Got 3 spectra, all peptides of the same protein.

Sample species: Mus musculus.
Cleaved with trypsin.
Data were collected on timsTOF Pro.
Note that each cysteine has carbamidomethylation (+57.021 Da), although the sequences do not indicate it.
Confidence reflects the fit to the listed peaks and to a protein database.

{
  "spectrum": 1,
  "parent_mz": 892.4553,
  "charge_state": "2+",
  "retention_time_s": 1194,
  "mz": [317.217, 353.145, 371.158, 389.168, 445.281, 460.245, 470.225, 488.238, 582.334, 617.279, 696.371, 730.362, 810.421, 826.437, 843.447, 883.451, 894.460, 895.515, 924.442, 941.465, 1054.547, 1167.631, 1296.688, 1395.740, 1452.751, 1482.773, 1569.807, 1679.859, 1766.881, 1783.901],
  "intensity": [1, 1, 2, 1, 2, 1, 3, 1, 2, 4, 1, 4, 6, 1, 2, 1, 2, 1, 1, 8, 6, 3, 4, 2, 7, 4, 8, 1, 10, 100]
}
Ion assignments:
317.217: y(3) +GIK
445.281: y(4) +Q
582.334: y(5) +H
696.371: y(6) +N
810.421: y(7) +N
941.465: y(8) +M
1054.547: y(9) +L
1167.631: y(10) +L
1296.688: y(11) +E
1395.740: y(12) +V
1482.773: y(13) +S
1569.807: y(14) +S
389.168: b(4)
488.238: b(5) +V
617.279: b(6) +E
730.362: b(7) +L
843.447: b(8) +L
924.442: y(8)-NH3
826.437: y(15)-NH3++
371.158: b(4)-H2O
470.225: b(5)-H2O
883.451: prec-H2O++
1783.901: prec
Proposed sequence: DVSSVELLMNNHQGIK (99%)

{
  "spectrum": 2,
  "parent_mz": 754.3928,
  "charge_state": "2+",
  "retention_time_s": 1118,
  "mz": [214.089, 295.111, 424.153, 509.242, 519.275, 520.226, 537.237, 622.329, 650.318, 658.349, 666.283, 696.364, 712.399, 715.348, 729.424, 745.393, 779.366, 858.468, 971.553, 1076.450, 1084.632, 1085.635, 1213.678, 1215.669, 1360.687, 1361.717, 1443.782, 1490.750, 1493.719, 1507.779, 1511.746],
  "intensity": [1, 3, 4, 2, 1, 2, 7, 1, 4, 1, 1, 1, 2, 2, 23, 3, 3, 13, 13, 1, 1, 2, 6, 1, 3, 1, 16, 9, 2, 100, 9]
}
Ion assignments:
729.424: y(6)
858.468: y(7) +E
971.553: y(8) +L
1084.632: y(9) +L
1213.678: y(10) +E
295.111: b(2) +FM(+15.99)
424.153: b(3) +E
537.237: b(4) +L
650.318: b(5) +L
779.366: b(6) +E
712.399: y(6)-NH3
509.242: a(4)
622.329: a(5)
745.393: prec-H2O++
1507.779: prec
1085.635: y(9) isotope
Proposed sequence: FM(+15.99)ELLEPLSERK (99%)

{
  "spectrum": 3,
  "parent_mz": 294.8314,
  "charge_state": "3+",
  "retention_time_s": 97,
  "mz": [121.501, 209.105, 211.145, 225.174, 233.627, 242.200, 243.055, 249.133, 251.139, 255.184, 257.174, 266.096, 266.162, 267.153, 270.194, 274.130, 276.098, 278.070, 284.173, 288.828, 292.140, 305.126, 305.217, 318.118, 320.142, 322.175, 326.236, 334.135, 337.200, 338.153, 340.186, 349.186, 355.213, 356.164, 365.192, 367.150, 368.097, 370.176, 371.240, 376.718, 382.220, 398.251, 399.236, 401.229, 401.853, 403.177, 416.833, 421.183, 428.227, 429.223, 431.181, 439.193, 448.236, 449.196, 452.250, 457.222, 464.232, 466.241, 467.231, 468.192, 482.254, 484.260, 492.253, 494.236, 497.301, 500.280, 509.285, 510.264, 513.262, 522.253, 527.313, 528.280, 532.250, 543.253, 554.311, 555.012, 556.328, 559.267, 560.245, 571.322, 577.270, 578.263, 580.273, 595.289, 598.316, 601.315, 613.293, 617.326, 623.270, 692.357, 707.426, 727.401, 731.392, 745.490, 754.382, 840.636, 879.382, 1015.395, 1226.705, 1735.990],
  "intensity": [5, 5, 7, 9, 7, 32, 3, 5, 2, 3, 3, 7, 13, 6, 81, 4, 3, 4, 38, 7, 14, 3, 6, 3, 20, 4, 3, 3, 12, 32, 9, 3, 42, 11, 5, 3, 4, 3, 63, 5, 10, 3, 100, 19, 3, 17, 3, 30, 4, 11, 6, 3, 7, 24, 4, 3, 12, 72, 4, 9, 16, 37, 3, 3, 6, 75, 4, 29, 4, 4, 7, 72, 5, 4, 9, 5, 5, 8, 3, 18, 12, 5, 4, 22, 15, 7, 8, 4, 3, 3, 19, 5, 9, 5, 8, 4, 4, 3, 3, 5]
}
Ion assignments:
284.173: y(2) +HK
355.213: y(3) +A
484.260: y(4) +E
613.293: y(5) +E
270.194: b(2) +RL
399.236: b(3) +E
528.280: b(4) +E
266.162: y(2)-H2O
337.200: y(3)-H2O
466.241: y(4)-H2O
467.231: y(4)-NH3
233.627: y(4)-H2O++
595.289: y(5)-H2O
510.264: b(4)-H2O
242.200: a(2)
371.240: a(3)
288.828: prec-H2O+++
209.105: int(AH)
Proposed sequence: RLEEAHK (90%)

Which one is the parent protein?
Spectrin beta chain, non-erythrocytic 1 (Sptbn1, Q62261).